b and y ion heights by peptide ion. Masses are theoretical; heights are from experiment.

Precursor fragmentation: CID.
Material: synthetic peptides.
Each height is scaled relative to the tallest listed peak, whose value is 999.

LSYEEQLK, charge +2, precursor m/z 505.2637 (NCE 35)
147.113 ... 20 y1 / 201.123 ... 220 b2 / 260.197 ... 20 y2 / 364.187 ... 10 b3 / 388.255 ... 30 y3 / 405.206 ... 320 y6(2+) /
448.722 ... 20 y7(2+) / 493.229 ... 60 b4 / 517.298 ... 120 y4 / 622.272 ... 10 b5 / 646.341 ... 230 y5 / 750.330 ... 40 b6 /
809.404 ... 999 y6 / 863.415 ... 50 b7 / 896.436 ... 220 y7

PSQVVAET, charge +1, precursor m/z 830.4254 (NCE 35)
313.151 ... 130 b3 / 412.219 ... 270 b4 / 511.287 ... 450 b5 / 518.282 ... 10 y5 / 582.325 ... 400 b6 / 646.341 ... 30 y6 /
711.367 ... 999 b7

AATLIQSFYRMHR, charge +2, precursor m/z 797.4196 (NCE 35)
244.129 ... 38 b3 / 312.178 ... 96 y2 / 357.213 ... 115 b4 / 443.218 ... 173 y3 / 455.229 ... 38 y6(2+) / 470.297 ... 96 b5 /
498.745 ... 38 y7(2+) / 562.775 ... 38 y8(2+) / 576.314 ... 58 b10(2+) / 598.356 ... 38 b6 / 599.319 ... 38 y4 / 619.317 ... 115 y9(2+) /
675.859 ... 96 y10(2+) / 685.388 ... 115 b7 / 710.364 ... 115 b12(2+) / 726.382 ... 154 y11(2+) / 761.901 ... 115 y12(2+) / 762.383 ... 211 y5 /
832.456 ... 38 b8 / 909.451 ... 58 y6 / 995.520 ... 19 b9 / 996.483 ... 77 y7 / 1124.542 ... 77 y8 / 1151.621 ... 173 b10 /
1237.626 ... 38 y9 / 1282.661 ... 173 b11 / 1419.720 ... 999 b12

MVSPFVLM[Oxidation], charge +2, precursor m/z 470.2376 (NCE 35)
166.053 ... 150 y1 / 231.116 ... 40 b2 / 279.137 ... 859 y2 / 318.148 ... 60 b3 / 378.206 ... 60 y3 / 415.201 ... 20 b4 /
562.269 ... 60 b5 / 622.327 ... 110 y5 / 661.338 ... 999 b6 / 709.359 ... 80 y6 / 774.422 ... 270 b7 / 808.427 ... 10 y7

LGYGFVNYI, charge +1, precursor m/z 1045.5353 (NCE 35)
295.165 ... 21 y2 / 334.176 ... 11 b3 / 391.198 ... 11 b4 / 409.208 ... 21 y3 / 508.277 ... 64 y4 / 538.266 ... 128 b5 /
637.334 ... 468 b6 / 655.345 ... 32 y5 / 712.366 ... 32 y6 / 751.377 ... 287 b7 / 875.430 ... 191 y7 / 914.441 ... 999 b8 /
932.451 ... 74 y8

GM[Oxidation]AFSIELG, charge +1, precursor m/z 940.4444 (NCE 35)
423.170 ... 20 b4 / 510.202 ... 20 b5 / 518.282 ... 20 y5 / 623.286 ... 190 b6 / 665.350 ... 50 y6 / 736.388 ... 50 y7 /
752.328 ... 220 b7 / 865.412 ... 999 b8 / 883.423 ... 10 y8

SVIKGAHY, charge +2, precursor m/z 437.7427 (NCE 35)
182.081 ... 150 y1 / 187.108 ... 420 b2 / 288.150 ... 40 y5(2+) / 300.192 ... 80 b3 / 319.140 ... 160 y2 / 344.692 ... 859 y6(2+) /
347.206 ... 999 b7(2+) / 390.177 ... 20 y3 / 394.227 ... 150 y7(2+) / 428.287 ... 300 b4 / 447.199 ... 450 y4 / 485.308 ... 10 b5 /
556.345 ... 100 b6 / 575.294 ... 589 y5 / 688.378 ... 959 y6 / 693.404 ... 360 b7

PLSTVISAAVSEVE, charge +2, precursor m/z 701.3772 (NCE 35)
247.129 ... 231 y2 / 298.176 ... 77 b3 / 376.171 ... 38 y3 / 399.224 ... 77 b4 / 463.203 ... 500 y4 / 498.292 ... 423 b5 /
562.272 ... 730 y5 / 611.376 ... 999 b6 / 633.309 ... 960 y6 / 769.445 ... 576 b8 / 791.378 ... 768 y8 / 840.483 ... 538 b9 /
904.462 ... 615 y9 / 939.551 ... 883 b10 / 1003.531 ... 38 y10 / 1026.583 ... 77 b11 / 1104.578 ... 38 y11 / 1155.626 ... 538 b12 /
1254.694 ... 115 b13

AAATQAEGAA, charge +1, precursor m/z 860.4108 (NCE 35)
443.225 ... 40 b5 / 514.262 ... 60 b6 / 546.252 ... 30 y6 / 643.305 ... 200 b7 / 647.299 ... 50 y7 / 700.326 ... 170 b8 /
718.337 ... 50 y8 / 771.363 ... 999 b9

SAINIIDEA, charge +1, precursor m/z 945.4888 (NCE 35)
386.203 ... 60 b4 / 447.209 ... 30 y4 / 499.287 ... 340 b5 / 560.293 ... 60 y5 / 612.372 ... 390 b6 / 674.336 ... 110 y6 /
727.398 ... 270 b7 / 787.420 ... 70 y7 / 856.441 ... 999 b8

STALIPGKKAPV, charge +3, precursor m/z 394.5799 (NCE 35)
189.087 ... 90 b2 / 348.724 ... 50 y7(2+) / 373.208 ... 30 b4 / 405.266 ... 30 y8(2+) / 461.808 ... 140 y9(2+) / 497.326 ... 999 y10(2+) /
532.827 ... 20 b11(2+) / 547.850 ... 30 y11(2+) / 696.440 ... 30 y7

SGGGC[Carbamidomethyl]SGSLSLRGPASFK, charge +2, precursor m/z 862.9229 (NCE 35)
259.104 ... 30 b4 / 294.181 ... 120 y2 / 381.213 ... 250 y3 / 419.134 ... 60 b5 / 452.250 ... 30 y4 / 506.166 ... 90 b6 /
538.317 ... 100 y10(2+) / 549.303 ... 220 y5 / 560.264 ... 30 b12(2+) / 563.188 ... 30 b7 / 581.833 ... 160 y11(2+) / 588.775 ... 150 b13(2+) /
606.325 ... 460 y6 / 610.343 ... 140 y12(2+) / 637.301 ... 90 b14(2+) / 650.220 ... 90 b8 / 653.859 ... 130 y13(2+) / 672.820 ... 220 b15(2+) /
716.336 ... 250 b16(2+) / 733.875 ... 559 y14(2+) / 762.426 ... 999 y7 / 763.304 ... 430 b9 / 789.870 ... 40 b17(2+) / 790.896 ... 999 y16(2+) /
819.407 ... 440 y17(2+) / 850.336 ... 30 b10 / 875.510 ... 330 y8 / 962.542 ... 689 y9 / 963.420 ... 669 b11 / 1075.626 ... 380 y10 /
1119.521 ... 559 b12 / 1162.658 ... 410 y11 / 1176.543 ... 220 b13 / 1219.679 ... 390 y12 / 1273.595 ... 20 b14 / 1306.711 ... 410 y13 /
1344.632 ... 380 b15 / 1431.665 ... 330 b16 / 1466.742 ... 50 y14 / 1523.763 ... 40 y15 / 1578.733 ... 320 b17

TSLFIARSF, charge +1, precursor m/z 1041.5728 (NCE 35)
302.171 ... 25 b3 / 409.219 ... 37 y3 / 449.239 ... 150 b4 / 480.257 ... 62 y4 / 562.324 ... 137 b5 / 593.341 ... 87 y5 /
633.361 ... 112 b6 / 740.409 ... 87 y6 / 789.462 ... 999 b7 / 853.493 ... 112 y7 / 876.494 ... 724 b8 / 940.525 ... 125 y8

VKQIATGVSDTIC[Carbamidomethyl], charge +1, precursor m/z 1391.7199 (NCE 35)
469.313 ... 10 b4 / 540.350 ... 20 b5 / 595.239 ... 20 y5 / 641.398 ... 60 b6 / 698.420 ... 30 b7 / 751.329 ... 20 y7 /
797.488 ... 290 b8 / 852.377 ... 100 y8 / 884.520 ... 70 b9 / 923.414 ... 90 y9 / 999.547 ... 310 b10 / 1036.498 ... 30 y10 /
1100.595 ... 160 b11 / 1164.557 ... 20 y11 / 1213.679 ... 999 b12 / 1292.651 ... 30 y12